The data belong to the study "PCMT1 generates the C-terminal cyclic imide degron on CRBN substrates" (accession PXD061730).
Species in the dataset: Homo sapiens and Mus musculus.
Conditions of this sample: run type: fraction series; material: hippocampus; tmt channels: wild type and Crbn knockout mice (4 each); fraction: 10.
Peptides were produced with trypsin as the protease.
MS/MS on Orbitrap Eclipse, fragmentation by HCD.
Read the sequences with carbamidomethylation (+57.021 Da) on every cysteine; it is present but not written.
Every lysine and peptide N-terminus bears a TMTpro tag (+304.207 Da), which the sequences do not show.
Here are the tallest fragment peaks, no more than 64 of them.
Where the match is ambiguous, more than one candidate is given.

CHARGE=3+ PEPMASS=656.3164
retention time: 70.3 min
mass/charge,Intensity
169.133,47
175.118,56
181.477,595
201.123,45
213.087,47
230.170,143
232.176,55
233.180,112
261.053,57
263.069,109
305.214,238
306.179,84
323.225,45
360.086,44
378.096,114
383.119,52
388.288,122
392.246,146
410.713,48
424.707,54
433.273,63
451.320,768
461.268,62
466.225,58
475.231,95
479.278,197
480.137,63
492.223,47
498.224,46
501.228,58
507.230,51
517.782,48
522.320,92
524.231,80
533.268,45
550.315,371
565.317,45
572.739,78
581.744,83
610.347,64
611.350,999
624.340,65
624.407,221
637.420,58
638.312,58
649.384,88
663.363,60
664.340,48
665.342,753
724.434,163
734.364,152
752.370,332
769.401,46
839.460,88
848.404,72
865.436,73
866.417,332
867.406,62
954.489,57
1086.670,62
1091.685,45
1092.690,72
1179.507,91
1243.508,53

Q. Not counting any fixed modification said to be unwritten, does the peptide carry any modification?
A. Yes (oxidation on M7).

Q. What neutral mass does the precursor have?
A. Take the m/z, subtract 1.00728, multiply what remains by 3, and you get 1965.927 Da.

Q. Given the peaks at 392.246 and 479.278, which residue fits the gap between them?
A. Peak-to-peak difference 87.032; matches serine (S), residue mass 87.032.

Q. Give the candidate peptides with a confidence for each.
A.
* SSADSNM(+15.99)DDICK (confident, 99%)

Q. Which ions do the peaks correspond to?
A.
451.32: y1
611.35: y2
306.18: y2++
724.43: y3
839.46: y4
954.49: y5
392.25: b1
479.28: b2
550.32: b3
665.34: b4
752.37: b5
866.42: b6
1243.51: b9
461.27: b2-H2O
734.36: b5-H2O
848.40: b6-H2O
1179.51: b9-CH4SO
522.32: a3
263.07: internal M(+15.99)D
378.10: internal M(+15.99)DD
305.21: cleaved tag

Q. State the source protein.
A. WASH complex subunit 5 (WASHC5, Q12768, Homo sapiens), residues 177 to 188; the same sequence is also encoded elsewhere (other genes: 1).